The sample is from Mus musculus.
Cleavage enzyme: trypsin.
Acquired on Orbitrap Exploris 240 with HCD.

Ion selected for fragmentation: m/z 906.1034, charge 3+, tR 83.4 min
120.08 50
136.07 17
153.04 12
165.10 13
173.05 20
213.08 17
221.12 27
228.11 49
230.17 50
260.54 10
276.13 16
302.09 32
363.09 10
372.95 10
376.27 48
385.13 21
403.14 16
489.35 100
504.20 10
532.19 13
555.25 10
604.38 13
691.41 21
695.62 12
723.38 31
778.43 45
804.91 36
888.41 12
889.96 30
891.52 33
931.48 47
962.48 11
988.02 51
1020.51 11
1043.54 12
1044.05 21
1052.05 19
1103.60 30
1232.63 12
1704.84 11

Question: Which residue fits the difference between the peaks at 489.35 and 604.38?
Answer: Between the peaks lies a gap of 115.03, matching aspartate (D), for which the residue mass is 115.03.

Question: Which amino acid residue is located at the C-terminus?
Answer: The residue is lysine (K).

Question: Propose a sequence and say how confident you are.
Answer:
1. DGETFQLM(ox)GLYGREPDLSSDIK(tmt)	0.99

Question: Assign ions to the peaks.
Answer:
489.35 y2
230.17 cleaved tag
120.08 Imm-F
376.27 y1
778.43 y5
804.91 y12^2+
891.52 y6
302.09 b3
723.38 y11^2+
889.96 y14^2+
1103.60 y8
385.13 b4-H2O
691.41 y4
173.05 b2
213.08 int. PD
136.07 Imm-Y
276.13 int. FQ
403.14 b4
604.38 y3
532.19 b5-H2O
1232.63 y9

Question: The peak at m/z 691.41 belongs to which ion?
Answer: The peak at m/z 691.41 belongs to y4, i.e. the last 4 residues (SDIK), charge 1+.

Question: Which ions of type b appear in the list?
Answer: b2, b3 and b4.

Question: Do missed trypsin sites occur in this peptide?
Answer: n = 1; after R13.